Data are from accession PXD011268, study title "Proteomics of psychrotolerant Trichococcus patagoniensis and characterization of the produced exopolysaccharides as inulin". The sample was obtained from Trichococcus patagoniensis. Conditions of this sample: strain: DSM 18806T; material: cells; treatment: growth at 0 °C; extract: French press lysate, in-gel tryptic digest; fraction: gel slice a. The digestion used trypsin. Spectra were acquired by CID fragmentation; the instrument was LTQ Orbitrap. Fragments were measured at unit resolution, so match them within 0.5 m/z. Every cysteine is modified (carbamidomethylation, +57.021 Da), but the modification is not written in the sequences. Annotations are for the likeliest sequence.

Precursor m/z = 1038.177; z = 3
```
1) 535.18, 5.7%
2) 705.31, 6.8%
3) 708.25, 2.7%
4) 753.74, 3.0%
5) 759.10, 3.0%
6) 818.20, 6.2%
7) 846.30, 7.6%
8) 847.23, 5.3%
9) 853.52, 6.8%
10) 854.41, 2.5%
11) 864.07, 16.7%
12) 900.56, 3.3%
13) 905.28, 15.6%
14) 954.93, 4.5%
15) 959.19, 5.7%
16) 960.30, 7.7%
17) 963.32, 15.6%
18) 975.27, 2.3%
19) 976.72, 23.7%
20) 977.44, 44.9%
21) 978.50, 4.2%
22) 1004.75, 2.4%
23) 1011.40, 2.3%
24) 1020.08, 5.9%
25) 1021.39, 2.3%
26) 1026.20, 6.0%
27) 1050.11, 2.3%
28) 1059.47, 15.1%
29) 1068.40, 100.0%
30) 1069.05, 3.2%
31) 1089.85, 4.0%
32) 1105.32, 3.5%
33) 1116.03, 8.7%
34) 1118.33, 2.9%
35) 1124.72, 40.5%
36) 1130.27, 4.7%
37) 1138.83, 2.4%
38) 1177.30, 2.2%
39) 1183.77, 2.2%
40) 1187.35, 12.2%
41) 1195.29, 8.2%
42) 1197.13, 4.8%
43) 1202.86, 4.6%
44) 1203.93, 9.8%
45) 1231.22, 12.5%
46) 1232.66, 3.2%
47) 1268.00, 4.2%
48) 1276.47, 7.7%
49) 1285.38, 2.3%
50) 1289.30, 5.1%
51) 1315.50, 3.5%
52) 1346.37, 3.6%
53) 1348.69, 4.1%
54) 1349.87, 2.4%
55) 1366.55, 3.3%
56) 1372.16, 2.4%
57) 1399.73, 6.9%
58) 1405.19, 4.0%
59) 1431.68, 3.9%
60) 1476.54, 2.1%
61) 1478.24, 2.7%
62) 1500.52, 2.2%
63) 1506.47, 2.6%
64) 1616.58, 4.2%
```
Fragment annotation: y5 at 535.18, y7 at 705.31, y8 at 818.20, y9 at 905.28, y11 at 1105.32, y15 at 1506.47, y15++ at 753.74, y18++ at 963.32, y19++ at 1020.08, y20++ at 1068.40, y21++ at 1124.72, y23++ at 1202.86, y24++ at 1276.47, y26++ at 1399.73, b6 at 708.25, b8 at 864.07, b9 at 977.44, b11 at 1187.35, b12 at 1315.50, y20-H2O++ at 1059.47, y21-H2O++ at 1116.03, b9-NH3 at 960.30, b22-H2O++ at 1195.29, b9 isotope at 978.50
Assignment: SNLVM[Oxidation]M[Oxidation]GVLPLQYQTGQDAESLGLDGSEK
Confidence: 98%
Modifications: oxidation on M5 and oxidation on M6; Explained intensity: 66%; Cleavages seen: 14 of 28; Protein match: Aconitate hydratase (C8U37_101223, A0A2T5IRD3); Position in protein: 813-841; Protein's organism: Trichococcus patagoniensis